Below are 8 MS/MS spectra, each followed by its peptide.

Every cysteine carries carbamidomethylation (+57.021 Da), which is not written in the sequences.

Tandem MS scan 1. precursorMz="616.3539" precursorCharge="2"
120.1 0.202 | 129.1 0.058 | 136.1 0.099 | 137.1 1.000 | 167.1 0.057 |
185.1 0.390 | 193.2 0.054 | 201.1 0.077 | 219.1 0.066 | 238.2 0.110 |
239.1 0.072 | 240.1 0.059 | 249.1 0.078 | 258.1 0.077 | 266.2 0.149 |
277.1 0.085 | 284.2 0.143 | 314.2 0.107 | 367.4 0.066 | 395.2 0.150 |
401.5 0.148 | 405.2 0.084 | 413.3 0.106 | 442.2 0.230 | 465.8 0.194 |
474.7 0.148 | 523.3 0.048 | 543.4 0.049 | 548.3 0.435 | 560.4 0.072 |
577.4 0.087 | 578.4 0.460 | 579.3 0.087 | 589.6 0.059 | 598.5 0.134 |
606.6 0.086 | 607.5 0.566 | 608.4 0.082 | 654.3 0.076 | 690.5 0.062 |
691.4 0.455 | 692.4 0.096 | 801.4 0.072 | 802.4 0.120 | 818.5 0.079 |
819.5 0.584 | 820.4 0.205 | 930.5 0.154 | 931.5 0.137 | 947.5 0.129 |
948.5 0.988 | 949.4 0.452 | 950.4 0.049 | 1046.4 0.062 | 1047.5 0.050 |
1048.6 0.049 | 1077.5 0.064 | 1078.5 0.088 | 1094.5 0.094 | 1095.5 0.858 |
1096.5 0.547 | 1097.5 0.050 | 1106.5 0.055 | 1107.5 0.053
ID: K[+8.0142]FEQLK[+8.0142]QER[+10.0083] (very high)
Monoisotopic mass: 1230.6931 Da
Bonds covered: 8 of 8
Protein: Polyadenylate-binding protein 4 (PABPC4, Q13310)
What each peak is: 120.1 (imm F) | 167.1 (y(1)-H2O) | 185.1 (y(1)) | 266.2 (b(2)-H2O) | 284.2 (b(2)) | 314.2 (y(2)) | 395.2 (b(3)-H2O) | 413.3 (b(3)) | 442.2 (y(3)) | 465.8 (y(7)-H2O²⁺) | 474.7 (y(7)²⁺) | 523.3 (b(4)-H2O) | 548.3 (y(8)²⁺) | 560.4 (y(4)-H2O) | 578.4 (y(4)) | 579.3 (y(4)+i) | 607.5 (precursor-H2O²⁺) | 654.3 (b(5)) | 691.4 (y(5)) | 692.4 (y(5)+i) | 801.4 (y(6)-H2O) | 802.4 (y(6)-NH3) | 819.5 (y(6)) | 820.4 (y(6)+i) | 930.5 (y(7)-H2O) | 948.5 (y(7)) | 949.4 (y(7)+i) | 1077.5 (y(8)-H2O) | 1078.5 (y(8)-NH3) | 1095.5 (y(8)) | 1096.5 (y(8)+i)

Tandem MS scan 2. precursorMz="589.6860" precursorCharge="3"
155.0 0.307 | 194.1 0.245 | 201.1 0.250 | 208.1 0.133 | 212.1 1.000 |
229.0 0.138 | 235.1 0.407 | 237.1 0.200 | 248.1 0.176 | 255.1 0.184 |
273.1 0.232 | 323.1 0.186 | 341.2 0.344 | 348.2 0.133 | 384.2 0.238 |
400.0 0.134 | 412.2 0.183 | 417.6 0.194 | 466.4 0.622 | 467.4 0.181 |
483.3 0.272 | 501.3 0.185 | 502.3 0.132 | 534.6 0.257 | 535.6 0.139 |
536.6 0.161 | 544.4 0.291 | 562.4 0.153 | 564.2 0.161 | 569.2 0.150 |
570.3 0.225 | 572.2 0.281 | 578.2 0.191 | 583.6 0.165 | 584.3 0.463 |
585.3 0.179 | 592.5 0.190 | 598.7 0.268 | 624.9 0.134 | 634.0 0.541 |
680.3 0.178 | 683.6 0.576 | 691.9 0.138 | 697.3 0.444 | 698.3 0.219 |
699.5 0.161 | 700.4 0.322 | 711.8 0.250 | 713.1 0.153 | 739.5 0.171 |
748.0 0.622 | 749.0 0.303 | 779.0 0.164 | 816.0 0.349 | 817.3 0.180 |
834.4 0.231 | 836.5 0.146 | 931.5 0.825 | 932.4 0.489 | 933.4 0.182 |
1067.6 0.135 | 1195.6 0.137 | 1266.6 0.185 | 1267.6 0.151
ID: K[+8.0142]K[+8.0142]EVAGAK[+8.0142]PHITAAEGK[+8.0142] (very high)
Monoisotopic mass: 1766.0356 Da
Bonds covered: 16 of 16
Protein: MICOS complex subunit MIC60 (IMMT, Q16891)
What each peak is: 155.0 (y(1)) | 194.1 (y(2)-H2O) | 212.1 (y(2)) | 255.1 (b(2)-H2O) | 273.1 (b(2)) | 323.1 (y(3)-H2O) | 341.2 (y(3)) | 384.2 (b(3)-H2O) | 412.2 (y(4)) | 417.6 (y(8)²⁺) | 466.4 (y(9)²⁺) | 483.3 (y(5)) | 501.3 (b(4)) | 534.6 (y(10)²⁺) | 544.4 (a(5) or y(16)³⁺) | 570.3 (y(11)²⁺) | 572.2 (b(5)) | 584.3 (y(6)) | 585.3 (y(6)+i) | 592.5 (b(11)²⁺) | 598.7 (y(12)²⁺) | 624.9 (y(13)-H2O²⁺) | 634.0 (y(13)²⁺) | 680.3 (y(7)-NH3) | 683.6 (y(14)²⁺) | 697.3 (y(7)) | 698.3 (y(7)+i) | 700.4 (b(7)) | 748.0 (y(15)²⁺) | 816.0 (y(16)²⁺) | 834.4 (y(8)) | 836.5 (b(8)) | 931.5 (y(9)) | 932.4 (y(9)+i) | 1067.6 (y(10)) | 1195.6 (y(12)) | 1266.6 (y(13)) | 1267.6 (y(13)+i)

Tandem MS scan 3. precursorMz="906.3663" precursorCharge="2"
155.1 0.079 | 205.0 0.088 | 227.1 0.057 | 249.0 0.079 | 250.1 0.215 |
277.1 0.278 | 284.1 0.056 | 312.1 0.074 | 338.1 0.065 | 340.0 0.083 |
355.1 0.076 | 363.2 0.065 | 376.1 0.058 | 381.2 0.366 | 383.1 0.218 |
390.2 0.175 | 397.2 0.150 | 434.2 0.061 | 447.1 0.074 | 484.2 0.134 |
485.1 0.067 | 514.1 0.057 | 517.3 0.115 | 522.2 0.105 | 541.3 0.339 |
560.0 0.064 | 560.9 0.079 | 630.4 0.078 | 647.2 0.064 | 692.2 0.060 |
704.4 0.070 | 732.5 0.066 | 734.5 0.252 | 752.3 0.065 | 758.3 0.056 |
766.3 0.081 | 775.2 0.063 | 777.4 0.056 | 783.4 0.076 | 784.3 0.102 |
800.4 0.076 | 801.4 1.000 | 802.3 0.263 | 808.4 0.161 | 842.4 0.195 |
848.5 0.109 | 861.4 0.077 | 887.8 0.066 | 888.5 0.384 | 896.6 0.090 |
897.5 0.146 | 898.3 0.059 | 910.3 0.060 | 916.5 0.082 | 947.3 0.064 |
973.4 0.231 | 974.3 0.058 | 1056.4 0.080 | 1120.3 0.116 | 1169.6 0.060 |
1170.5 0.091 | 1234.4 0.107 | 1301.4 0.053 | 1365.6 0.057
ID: M[+15.9949]GGGGAMNM[+15.9949]GDPYGSGGQK[+8.0142] (very high)
Monoisotopic mass: 1810.7164 Da
Bonds covered: 14 of 18
Protein: Splicing factor, proline- and glutamine-rich (SFPQ, P23246)
What each peak is: 155.1 (y(1)) | 205.0 (b(2)) | 340.0 (y(3)) | 376.1 (b(5)) | 397.2 (y(4)) | 447.1 (b(6)) | 484.2 (y(5)) | 541.3 (y(6)) | 560.0 (b(7)-H2O) | 560.9 (y(11)²⁺) | 692.2 (b(8)) | 704.4 (y(7)) | 783.4 (y(8)-H2O) | 784.3 (y(8)-NH3) | 801.4 (y(8)) | 802.3 (y(8)+i) | 897.5 (precursor-H2O²⁺) | 916.5 (y(9)) | 973.4 (y(10)) | 974.3 (y(10)+i) | 1120.3 (y(11)) | 1234.4 (y(12)) | 1365.6 (y(13))

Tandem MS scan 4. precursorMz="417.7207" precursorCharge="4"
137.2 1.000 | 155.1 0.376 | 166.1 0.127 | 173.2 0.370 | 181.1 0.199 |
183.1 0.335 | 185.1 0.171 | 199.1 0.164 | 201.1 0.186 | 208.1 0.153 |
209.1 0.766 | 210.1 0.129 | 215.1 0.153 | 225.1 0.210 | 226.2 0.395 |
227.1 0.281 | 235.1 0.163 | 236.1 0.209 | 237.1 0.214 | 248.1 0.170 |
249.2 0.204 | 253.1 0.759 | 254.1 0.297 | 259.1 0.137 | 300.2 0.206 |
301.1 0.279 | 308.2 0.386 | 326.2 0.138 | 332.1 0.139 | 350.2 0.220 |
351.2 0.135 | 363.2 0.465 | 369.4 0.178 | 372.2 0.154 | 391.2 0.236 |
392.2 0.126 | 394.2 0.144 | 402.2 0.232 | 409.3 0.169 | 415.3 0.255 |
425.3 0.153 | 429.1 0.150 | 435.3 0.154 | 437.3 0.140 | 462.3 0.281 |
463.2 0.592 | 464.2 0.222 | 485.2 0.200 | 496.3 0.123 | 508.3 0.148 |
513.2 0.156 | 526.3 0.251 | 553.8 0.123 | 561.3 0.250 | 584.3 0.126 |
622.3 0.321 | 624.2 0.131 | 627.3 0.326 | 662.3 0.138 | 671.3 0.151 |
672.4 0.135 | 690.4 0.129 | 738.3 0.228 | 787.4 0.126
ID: LYK[+8.0142]EELEQTYHAK[+8.0142] (very high)
Monoisotopic mass: 1666.8537 Da
Bonds covered: 6 of 12
Protein: Lamin-B1 (LMNB1, P20700)
What each peak is: 155.1 (y(1)) | 208.1 (y(2)-H2O) | 209.1 (y(2)-NH3) | 226.2 (y(2)) | 249.2 (a(2)) | 363.2 (y(3)) | 508.3 (y(4)-H2O) | 526.3 (y(4)) | 627.3 (y(5)) | 671.3 (b(5))

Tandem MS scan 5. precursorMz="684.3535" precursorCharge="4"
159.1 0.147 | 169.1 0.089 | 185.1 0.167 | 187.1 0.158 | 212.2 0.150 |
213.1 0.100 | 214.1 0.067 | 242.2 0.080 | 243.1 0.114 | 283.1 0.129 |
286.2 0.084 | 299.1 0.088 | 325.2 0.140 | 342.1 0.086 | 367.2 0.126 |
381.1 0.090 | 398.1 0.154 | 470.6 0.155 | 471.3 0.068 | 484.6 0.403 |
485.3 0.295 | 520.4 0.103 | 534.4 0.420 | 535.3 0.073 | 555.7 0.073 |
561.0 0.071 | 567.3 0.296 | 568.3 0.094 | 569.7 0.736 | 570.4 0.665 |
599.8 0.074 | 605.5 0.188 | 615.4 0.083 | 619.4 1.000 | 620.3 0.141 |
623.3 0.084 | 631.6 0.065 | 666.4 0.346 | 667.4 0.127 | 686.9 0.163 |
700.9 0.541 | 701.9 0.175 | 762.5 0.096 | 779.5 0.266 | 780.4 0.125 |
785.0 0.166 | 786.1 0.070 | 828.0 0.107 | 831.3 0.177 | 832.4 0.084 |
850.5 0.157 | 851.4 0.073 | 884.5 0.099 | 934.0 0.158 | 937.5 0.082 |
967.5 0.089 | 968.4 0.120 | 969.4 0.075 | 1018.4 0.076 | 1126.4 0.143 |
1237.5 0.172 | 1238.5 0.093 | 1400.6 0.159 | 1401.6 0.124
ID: IR[+10.0083]YESGDHVAVYPANDSALVNQLGK[+8.0142] (very high)
Monoisotopic mass: 2733.3841 Da
Bonds covered: 13 of 24
Protein: NADPH--cytochrome P450 reductase (POR, P16435)
What each peak is: 212.2 (y(2)) | 325.2 (y(3)) | 484.6 (b(8)²⁺) | 534.4 (b(9)²⁺) | 567.3 (y(5)) | 568.3 (y(5)+i) | 569.7 (b(10)²⁺) | 619.4 (y(12)²⁺ or b(11)²⁺) | 666.4 (y(6)) | 667.4 (y(6)+i) | 700.9 (b(12)²⁺) | 762.5 (y(7)-NH3) | 779.5 (y(7)) | 780.4 (y(7)+i) | 785.0 (b(14)²⁺) | 831.3 (b(7)) | 832.4 (b(7)+i) | 850.5 (y(8)) | 851.4 (y(8)+i) | 934.0 (b(17)-H2O²⁺) | 937.5 (y(9)) | 968.4 (b(8)) | 969.4 (b(8)+i) | 1237.5 (b(11) or y(12)) | 1400.6 (b(12)) | 1401.6 (b(12)+i)

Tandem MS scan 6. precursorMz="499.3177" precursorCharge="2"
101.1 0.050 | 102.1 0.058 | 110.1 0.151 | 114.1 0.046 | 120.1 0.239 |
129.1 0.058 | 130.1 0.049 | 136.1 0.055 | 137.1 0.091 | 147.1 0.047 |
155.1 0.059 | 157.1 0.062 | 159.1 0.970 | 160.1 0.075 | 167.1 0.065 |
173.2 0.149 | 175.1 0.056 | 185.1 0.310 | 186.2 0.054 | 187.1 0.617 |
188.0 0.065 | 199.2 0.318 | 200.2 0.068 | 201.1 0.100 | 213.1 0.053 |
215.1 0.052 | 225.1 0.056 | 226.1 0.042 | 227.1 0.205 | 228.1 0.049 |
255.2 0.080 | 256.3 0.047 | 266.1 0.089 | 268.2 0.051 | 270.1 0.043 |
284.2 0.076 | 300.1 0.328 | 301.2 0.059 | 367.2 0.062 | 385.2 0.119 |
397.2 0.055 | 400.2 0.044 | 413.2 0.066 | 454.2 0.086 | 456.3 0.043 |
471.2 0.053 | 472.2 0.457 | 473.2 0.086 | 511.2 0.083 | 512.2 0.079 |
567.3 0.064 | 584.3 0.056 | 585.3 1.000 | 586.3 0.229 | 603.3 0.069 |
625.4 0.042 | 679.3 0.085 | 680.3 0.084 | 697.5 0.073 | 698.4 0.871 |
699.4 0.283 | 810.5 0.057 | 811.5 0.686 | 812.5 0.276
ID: SVILISTVR[+10.0083] (very high)
Monoisotopic mass: 996.6207 Da
Bonds covered: 7 of 8
Protein: Helicase MOV-10 (MOV10, Q9HCE1)
What each peak is: 159.1 (a(2)) | 167.1 (y(1)-H2O) | 185.1 (y(1)) | 187.1 (b(2)) | 266.1 (y(2)-H2O) | 284.2 (y(2)) | 300.1 (b(3)) | 367.2 (y(3)-H2O) | 385.2 (y(3)) | 413.2 (b(4)) | 454.2 (y(4)-H2O) | 472.2 (y(4)) | 473.2 (y(4)+i) | 567.3 (y(5)-H2O) | 585.3 (y(5)) | 586.3 (y(5)+i) | 698.4 (y(6)) | 699.4 (y(6)+i) | 811.5 (y(7)) | 812.5 (y(7)+i)

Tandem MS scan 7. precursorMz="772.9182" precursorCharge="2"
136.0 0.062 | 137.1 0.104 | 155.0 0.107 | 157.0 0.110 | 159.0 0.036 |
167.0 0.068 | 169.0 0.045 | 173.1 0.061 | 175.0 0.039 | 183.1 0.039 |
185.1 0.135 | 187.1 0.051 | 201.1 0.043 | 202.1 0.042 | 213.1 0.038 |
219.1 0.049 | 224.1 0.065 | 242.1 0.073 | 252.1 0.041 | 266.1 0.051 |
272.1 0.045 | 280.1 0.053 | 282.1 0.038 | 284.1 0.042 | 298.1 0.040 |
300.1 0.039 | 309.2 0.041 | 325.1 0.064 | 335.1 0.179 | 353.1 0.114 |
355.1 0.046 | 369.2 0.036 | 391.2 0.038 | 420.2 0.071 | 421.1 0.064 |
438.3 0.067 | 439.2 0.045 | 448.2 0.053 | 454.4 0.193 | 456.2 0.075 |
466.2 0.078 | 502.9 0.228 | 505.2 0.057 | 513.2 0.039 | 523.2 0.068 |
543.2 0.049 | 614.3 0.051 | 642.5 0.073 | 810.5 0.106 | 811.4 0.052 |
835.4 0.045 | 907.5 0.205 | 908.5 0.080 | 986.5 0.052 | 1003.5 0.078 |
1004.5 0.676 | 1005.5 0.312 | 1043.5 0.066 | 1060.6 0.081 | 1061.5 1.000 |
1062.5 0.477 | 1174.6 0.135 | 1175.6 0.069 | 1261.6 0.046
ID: EGPSLGPPPVASALSR[+10.0083] (very high)
Monoisotopic mass: 1543.8234 Da
Bonds covered: 11 of 15
Protein: E3 ubiquitin-protein ligase BRE1B (RNF40, O75150)
What each peak is: 159.0 (a(2)) | 167.0 (y(1)-H2O) | 169.0 (b(2)-H2O) | 185.1 (y(1)) | 187.1 (b(2)) | 266.1 (b(3)-H2O) | 272.1 (y(2)) | 284.1 (b(3)) | 353.1 (b(4)-H2O) | 438.3 (y(4)-H2O) | 454.4 (y(9)²⁺) | 466.2 (b(5)-H2O) | 502.9 (y(10)²⁺) | 513.2 (a(6)) | 523.2 (b(6)-H2O) | 543.2 (y(5)) | 614.3 (y(6)) | 810.5 (y(8)) | 811.4 (y(8)+i) | 907.5 (y(9)) | 908.5 (y(9)+i) | 986.5 (y(10)-H2O) | 1004.5 (y(10)) | 1005.5 (y(10)+i) | 1043.5 (y(11)-H2O) | 1061.5 (y(11)) | 1062.5 (y(11)+i) | 1174.6 (y(12)) | 1175.6 (y(12)+i) | 1261.6 (y(13))

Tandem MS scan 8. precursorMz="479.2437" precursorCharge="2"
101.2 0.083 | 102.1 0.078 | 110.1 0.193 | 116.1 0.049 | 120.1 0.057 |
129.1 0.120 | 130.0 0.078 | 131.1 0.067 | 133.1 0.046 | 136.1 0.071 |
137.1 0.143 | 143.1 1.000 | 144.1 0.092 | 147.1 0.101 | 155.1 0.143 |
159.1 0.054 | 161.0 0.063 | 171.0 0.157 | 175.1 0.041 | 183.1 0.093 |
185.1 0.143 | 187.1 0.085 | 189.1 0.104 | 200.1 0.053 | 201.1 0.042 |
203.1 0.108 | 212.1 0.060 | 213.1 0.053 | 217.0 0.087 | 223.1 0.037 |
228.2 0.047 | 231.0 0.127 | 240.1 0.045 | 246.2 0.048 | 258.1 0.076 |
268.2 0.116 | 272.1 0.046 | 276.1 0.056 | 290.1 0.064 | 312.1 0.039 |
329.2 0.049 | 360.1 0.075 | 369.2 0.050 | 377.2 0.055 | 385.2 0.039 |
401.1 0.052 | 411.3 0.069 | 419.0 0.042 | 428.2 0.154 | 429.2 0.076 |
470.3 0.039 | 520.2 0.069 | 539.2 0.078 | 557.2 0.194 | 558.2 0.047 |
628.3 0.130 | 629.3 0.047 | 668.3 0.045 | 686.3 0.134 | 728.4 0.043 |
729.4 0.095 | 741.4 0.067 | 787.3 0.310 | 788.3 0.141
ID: GITEECLK[+8.0142] (very high)
Monoisotopic mass: 956.4728 Da
Bonds covered: 6 of 7
Protein: Apoptotic chromatin condensation inducer in the nucleus (ACIN1, Q9UKV3)
What each peak is: 137.1 (y(1)-H2O) | 143.1 (a(2)) | 155.1 (y(1)) | 171.0 (b(2)) | 268.2 (y(2)) | 272.1 (b(3)) | 401.1 (b(4)) | 428.2 (y(3)) | 539.2 (y(4)-H2O) | 557.2 (y(4)) | 558.2 (y(4)+i) | 668.3 (y(5)-H2O) | 686.3 (y(5)) | 787.3 (y(6)) | 788.3 (y(6)+i)

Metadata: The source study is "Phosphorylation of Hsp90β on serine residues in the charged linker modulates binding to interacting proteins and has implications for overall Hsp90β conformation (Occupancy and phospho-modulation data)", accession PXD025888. Sample organism: Homo sapiens. Instrument of acquisition: Orbitrap Fusion. Low-resolution MS/MS; allow 0.5 m/z on fragment masses.